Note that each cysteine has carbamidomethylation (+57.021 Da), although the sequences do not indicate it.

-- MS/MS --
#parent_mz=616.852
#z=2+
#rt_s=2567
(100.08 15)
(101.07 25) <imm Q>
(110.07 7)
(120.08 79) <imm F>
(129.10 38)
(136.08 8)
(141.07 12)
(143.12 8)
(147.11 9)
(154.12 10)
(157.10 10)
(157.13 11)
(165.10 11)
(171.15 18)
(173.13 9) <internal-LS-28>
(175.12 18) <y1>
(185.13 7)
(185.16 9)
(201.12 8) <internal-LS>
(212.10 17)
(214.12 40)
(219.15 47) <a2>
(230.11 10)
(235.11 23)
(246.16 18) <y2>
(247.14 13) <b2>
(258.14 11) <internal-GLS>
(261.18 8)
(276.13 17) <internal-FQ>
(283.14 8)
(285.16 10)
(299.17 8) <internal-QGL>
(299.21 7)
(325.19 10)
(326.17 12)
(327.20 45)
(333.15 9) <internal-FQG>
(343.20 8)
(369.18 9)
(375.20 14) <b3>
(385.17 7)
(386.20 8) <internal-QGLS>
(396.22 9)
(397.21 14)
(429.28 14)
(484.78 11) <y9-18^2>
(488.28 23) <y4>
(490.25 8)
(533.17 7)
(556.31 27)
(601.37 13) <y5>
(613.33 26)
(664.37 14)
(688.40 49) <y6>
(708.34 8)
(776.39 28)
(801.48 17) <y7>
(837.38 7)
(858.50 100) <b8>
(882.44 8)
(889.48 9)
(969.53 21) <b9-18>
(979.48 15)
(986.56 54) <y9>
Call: VFQGLSLLEAR - 0.99
Mods: none | Molecular formula: C56H93N15O16 | Bonds covered: 9 of 10 | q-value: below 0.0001 | Protein: GrpE protein homolog 2, mitochondrial (Grpel2, O88396) | Neutral mass: 1231.689 Da | Residues whose order the peaks leave open: V1-F2

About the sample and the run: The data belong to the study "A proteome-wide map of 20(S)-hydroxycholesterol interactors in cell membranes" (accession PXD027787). The sample material stems from Mus musculus. A biotinylated, photoreactive chemoproteomics probe mimicking the osteogenic oxysterol 20(S)-hydroxycholesterol was used to map its protein interactors in membranes of living mouse fibroblasts. Probe pulldowns with competition by 20(S)-hydroxycholesterol and related sterols were quantified by TMT multiplexing or label-free analysis. Experimental condition: strain: NIH3T3; material: cell lysate; extract: biotinylated 20(S)-hydroxycholesterol probe pulldown. Digested with trypsin. The data were collected using HCD fragmentation.